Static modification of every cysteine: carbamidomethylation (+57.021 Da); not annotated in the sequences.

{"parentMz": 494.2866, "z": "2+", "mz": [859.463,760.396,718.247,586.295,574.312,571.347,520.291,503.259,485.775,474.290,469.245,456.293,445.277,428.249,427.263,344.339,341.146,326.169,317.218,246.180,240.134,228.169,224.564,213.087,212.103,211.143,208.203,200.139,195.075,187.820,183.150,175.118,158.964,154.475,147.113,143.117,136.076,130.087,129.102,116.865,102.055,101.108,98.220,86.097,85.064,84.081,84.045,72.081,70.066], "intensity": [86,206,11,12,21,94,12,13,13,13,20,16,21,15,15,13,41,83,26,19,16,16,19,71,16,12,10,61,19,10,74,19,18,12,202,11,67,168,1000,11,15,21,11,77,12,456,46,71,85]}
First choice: KVWEQGIK
Posterior probability: 0.99
Other contenders: none
Modified residues: none | Formula: C46H74N12O12 | Mass error: +3.8 ppm | Matched intensity: 74% | Cleavages seen: 6 of 7 | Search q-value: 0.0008 | Species: Verticillium dahliae | Measured neutral mass: 986.559 Da | Order not shown by the fragments: G6-I7
Ions assigned:
- 147.113: y1
- 317.218: y3
- 445.277: y4
- 574.312: y5
- 760.396: y6
- 859.463: y7
- 228.169: b2
- 129.102: y1-H2O
- 130.087: y1-NH3
- 427.263: y4-H2O
- 428.249: y4-NH3
- 211.143: b2-NH3
- 101.108: a1
- 485.775: p-NH3²⁺
- 72.081: V immonium
- 84.045: E-H2O immonium
- 84.081: K-NH3 immonium
- 86.097: L/I immonium
- 102.055: E immonium

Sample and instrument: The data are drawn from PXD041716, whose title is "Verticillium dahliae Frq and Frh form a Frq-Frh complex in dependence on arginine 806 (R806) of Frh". Source species: Verticillium dahliae JR2. Experimental condition: strain: JR2; material: mycelium; medium: simulated xylem medium; time: 2 days; extract: GFP pull-down eluate. Protein cleavage by trypsin. Instrument used: Q Exactive HF. Fragment m/z values are singly charged equivalents where a charge could be assigned, and as recorded otherwise.